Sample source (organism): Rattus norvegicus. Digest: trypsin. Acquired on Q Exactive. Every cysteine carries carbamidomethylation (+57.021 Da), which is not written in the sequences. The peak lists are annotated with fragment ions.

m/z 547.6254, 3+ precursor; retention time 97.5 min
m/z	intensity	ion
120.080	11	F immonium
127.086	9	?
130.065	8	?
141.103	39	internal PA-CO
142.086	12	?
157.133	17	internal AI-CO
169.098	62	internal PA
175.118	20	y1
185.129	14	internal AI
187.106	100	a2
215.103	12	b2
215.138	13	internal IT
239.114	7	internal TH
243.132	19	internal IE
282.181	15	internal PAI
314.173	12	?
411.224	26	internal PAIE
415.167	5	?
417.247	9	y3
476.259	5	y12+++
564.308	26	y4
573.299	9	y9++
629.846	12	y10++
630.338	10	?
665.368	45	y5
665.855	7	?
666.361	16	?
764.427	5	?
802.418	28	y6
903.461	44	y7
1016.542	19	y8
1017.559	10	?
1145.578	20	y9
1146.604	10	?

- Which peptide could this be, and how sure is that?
  1. DVPAIEITHTFLER	99%